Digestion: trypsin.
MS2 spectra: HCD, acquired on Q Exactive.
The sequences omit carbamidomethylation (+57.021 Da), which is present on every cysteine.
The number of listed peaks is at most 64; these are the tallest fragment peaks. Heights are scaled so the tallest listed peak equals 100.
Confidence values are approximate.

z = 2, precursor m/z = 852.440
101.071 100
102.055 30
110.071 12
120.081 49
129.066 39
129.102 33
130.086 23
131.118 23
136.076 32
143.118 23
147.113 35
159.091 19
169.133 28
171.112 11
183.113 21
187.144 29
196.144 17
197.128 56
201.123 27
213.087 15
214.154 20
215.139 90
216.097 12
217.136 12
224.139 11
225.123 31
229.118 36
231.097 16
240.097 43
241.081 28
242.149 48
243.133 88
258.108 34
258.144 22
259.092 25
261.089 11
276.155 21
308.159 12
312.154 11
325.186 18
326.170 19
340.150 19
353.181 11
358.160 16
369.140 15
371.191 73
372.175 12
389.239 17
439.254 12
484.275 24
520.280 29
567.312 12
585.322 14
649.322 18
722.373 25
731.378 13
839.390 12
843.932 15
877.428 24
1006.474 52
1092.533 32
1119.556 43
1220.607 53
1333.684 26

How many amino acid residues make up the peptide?
14 amino acid residues.

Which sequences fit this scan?
LEQLTLEEVEMLEK [99%]

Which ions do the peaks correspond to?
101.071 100 immonium Q
102.055 30 immonium E
110.071 12 n/a
120.081 49 n/a
129.066 39 n/a
129.102 33 y1-H2O
130.086 23 y1-NH3
131.118 23 n/a
136.076 32 n/a
143.118 23 n/a
147.113 35 y1
159.091 19 n/a
169.133 28 n/a
171.112 11 n/a
183.113 21 n/a
187.144 29 n/a
196.144 17 n/a
197.128 56 n/a
201.123 27 internal EV-CO
213.087 15 n/a
214.154 20 internal QL-CO
215.139 90 a2
216.097 12 n/a
217.136 12 n/a
224.139 11 n/a
225.123 31 b2-H2O
229.118 36 internal EV
231.097 16 internal EE-CO
240.097 43 internal EQ-H2O
241.081 28 internal EE-H2O
242.149 48 internal QL
243.133 88 b2
258.108 34 internal EQ
258.144 22 y2-H2O
259.092 25 internal EE
261.089 11 internal EM
276.155 21 y2
308.159 12 n/a
312.154 11 n/a
325.186 18 n/a
326.170 19 n/a
340.150 19 internal EEV-H2O
353.181 11 b3-H2O
358.160 16 internal EEV
369.140 15 n/a
371.191 73 b3
372.175 12 internal LEE
389.239 17 y3
439.254 12 n/a
484.275 24 b4
520.280 29 y4
567.312 12 b5-H2O
585.322 14 b5
649.322 18 y5
722.373 25 y12-H2O(2+)
731.378 13 y12(2+)
839.390 12 n/a
843.932 15 prec-NH3(2+)
877.428 24 y7
1006.474 52 y8
1092.533 32 n/a
1119.556 43 y9
1220.607 53 y10
1333.684 26 y11

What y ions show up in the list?
y1, y2, y3, y4, y5, y7, y8, y9, y10, y11 and y12.

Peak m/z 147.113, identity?
The ion at m/z 147.113 is y1, corresponding to the last residue (K), charge 1+.